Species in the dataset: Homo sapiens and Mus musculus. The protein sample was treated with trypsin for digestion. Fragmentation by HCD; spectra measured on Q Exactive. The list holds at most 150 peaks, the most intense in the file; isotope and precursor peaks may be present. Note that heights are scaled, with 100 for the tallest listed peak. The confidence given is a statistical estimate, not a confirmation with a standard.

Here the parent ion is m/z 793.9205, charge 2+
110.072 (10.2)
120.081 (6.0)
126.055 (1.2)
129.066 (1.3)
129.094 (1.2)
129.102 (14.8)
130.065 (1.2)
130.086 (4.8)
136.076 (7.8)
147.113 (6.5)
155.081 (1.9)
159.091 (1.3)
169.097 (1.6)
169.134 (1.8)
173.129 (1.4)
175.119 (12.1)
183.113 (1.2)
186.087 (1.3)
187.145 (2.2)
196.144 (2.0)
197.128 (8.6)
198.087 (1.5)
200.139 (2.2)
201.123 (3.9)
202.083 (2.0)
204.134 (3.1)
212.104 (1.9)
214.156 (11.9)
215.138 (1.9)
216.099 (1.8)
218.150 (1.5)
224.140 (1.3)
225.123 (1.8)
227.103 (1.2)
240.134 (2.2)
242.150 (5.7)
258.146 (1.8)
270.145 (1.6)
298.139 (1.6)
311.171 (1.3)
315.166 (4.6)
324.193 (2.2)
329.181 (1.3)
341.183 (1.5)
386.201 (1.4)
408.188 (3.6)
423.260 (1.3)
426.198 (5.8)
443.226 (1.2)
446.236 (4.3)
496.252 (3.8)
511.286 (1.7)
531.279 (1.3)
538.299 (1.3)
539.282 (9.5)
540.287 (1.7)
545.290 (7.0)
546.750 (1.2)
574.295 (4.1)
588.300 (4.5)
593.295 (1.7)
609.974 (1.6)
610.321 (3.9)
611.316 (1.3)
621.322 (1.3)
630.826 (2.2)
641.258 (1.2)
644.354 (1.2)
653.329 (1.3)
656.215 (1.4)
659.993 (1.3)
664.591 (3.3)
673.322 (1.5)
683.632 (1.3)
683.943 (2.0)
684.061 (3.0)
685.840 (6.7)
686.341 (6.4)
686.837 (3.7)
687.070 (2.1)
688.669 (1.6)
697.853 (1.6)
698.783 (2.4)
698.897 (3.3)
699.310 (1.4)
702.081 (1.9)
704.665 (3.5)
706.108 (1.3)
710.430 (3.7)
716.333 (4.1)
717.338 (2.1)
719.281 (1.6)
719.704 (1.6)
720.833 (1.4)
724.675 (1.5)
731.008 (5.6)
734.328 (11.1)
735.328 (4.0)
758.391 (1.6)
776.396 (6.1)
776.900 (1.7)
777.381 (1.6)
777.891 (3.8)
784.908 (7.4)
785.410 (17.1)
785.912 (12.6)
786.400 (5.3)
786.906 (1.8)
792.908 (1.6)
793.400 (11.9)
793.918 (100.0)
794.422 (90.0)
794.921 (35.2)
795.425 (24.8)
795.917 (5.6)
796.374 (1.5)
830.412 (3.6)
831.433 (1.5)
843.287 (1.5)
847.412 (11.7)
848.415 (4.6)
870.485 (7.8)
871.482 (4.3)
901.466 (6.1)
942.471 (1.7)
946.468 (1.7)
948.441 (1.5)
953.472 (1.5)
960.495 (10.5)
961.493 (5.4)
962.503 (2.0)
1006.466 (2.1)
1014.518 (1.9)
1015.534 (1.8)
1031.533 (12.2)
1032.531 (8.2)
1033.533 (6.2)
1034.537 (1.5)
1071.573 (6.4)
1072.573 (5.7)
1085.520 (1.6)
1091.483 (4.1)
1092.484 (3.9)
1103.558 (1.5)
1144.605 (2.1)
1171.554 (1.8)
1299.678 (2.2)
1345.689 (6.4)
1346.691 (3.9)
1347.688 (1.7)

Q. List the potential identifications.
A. QLSNLALLC[Carbamidomethyl]QNQGK, 99%

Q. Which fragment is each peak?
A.
793.918	p^2+
794.422	p^2+ isotope
794.921	p^2+ 2nd isotope
795.425	p^2+ 3rd isotope
785.410	p-NH3^2+
129.102	y(1)-H2O
785.912	p-NH3^2+ isotope
1031.533	y(9)
214.156	a(2)
847.412	y(7)
734.328	y(6)
960.495	y(8)
539.282	b(5)-NH3
1032.531	y(9) isotope
784.908	p-H2O^2+
147.113	y(1)
1345.689	y(12)
1033.533	y(9) 2nd isotope
426.198	b(4)-NH3
242.150	b(2)
961.493	y(8) isotope
130.086	y(1)-NH3
315.166	y(3)-NH3
848.415	y(7) isotope
446.236	y(4)
574.295	y(5)
735.328	y(6) isotope
1346.691	y(12) isotope
610.321	b(6)-NH3
204.134	y(2)
1144.605	y(10)
962.503	y(8) 2nd isotope
225.123	b(2)-NH3
1347.688	y(12) 2nd isotope
540.287	b(5)-NH3 isotope
1034.537	y(9) 3rd isotope
386.201	internal-SNLA
329.181	b(3)
224.140	b(2)-H2O
311.171	b(3)-H2O
538.299	b(5)-H2O
621.322	y(11)-NH3^2+
443.226	b(4)

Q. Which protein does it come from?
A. Kinesin light chain 2 (KLC2, Q9H0B6, Homo sapiens), residues 326 to 339; it is shared, with other genes numbering 1.